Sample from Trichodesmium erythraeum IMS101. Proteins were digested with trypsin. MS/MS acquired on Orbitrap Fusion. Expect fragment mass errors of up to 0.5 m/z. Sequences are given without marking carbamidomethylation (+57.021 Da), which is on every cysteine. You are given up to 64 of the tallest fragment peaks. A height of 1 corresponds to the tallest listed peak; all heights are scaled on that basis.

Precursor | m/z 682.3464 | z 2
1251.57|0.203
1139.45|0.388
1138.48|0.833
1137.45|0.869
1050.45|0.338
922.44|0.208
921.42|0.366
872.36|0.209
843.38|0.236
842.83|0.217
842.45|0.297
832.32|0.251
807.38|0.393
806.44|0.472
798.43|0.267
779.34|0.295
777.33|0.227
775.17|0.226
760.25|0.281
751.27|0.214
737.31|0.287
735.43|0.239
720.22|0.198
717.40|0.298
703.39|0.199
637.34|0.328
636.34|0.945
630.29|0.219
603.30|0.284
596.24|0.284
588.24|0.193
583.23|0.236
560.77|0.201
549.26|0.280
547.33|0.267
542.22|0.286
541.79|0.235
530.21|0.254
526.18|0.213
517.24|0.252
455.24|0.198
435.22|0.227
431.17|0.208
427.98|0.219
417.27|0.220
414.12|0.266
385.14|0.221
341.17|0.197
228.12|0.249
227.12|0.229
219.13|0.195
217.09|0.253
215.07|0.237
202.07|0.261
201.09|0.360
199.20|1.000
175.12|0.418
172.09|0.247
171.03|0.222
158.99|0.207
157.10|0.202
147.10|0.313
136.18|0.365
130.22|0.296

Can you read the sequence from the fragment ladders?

Neutral mass 1362.678 Da (precursor m/z 682.3464, 2+).

y series, read from the C-terminus, beginning at water plus a proton (19.018):
y1 175.12: +156.10 = R
y 549.26: +374.14 = an open gap
y 636.34: +87.08 = S
y 735.43: +99.09 = V
y 806.44: +71.01 = A
y 921.42: +114.98 = D
y 1050.45: +129.03 = E
y 1137.45: +87.00 = S
Whole peptide (MH+) minus the last y ion: 226.24 = tentatively E + P, or L/I + L/I, order unknown

These singly charged ions give only part of the sequence: <gap 226.24>SEDAVS<gap 374.14>R.

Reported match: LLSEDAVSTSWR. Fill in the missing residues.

- LL: calculated 226.168, observed 226.24
- TSW: calculated 374.159, observed 374.14
The peptide's calculated mass is 1362.678 Da.

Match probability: 99%
Ion assignments:
mz,ion
199.20,a2
636.34,y5
1137.45,y10
806.44,y7
175.12,y1
921.42,y8
1050.45,y9
637.34,y5 isotope
717.40,y6-H2O
549.26,y4
530.21,a5
735.43,y6
227.12,b2
922.44,y8 isotope
431.17,y3-NH3
158.99,immonium W
157.10,y1-H2O